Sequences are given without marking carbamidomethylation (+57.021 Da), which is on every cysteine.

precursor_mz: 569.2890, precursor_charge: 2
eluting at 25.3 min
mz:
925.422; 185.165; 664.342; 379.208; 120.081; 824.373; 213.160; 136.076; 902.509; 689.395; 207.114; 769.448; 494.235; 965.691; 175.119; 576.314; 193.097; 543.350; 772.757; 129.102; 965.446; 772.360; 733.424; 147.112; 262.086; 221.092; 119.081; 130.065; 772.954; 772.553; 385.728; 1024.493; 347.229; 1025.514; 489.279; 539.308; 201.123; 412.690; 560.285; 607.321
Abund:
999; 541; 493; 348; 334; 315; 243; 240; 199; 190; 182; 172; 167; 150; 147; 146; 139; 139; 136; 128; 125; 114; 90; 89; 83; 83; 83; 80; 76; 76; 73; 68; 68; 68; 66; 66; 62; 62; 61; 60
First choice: LVTCGLDFGR 0.90
Modified residues: only the fixed ones
Formula: C49H80N14O15S
Theoretical neutral mass: 1136.5648 Da
Precursor error: -1.2 ppm
Backbone bonds with an ion: 8 of 9
Order not shown by the fragments: F8-G9
Peak annotations: 120.081 (immonium F), 175.119 (y1), 185.165 (a2), 201.123 (internal VT), 213.160 (b2), 262.086 (internal TC), 379.208 (y3), 412.690 (y7²⁺), 494.235 (y4), 560.285 (precursor-H2O²⁺), 607.321 (y5), 664.342 (y6), 824.373 (y7), 925.422 (y8), 1024.493 (y9)

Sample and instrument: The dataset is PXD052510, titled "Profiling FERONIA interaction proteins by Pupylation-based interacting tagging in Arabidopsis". organism=Arabidopsis thaliana. The sample: strain: Col-0; extract: anti-FLAG immunoprecipitation of pupylated proteins. Peptides were produced with trypsin as the protease. Instrument = Orbitrap Fusion Lumos; fragmentation = HCD.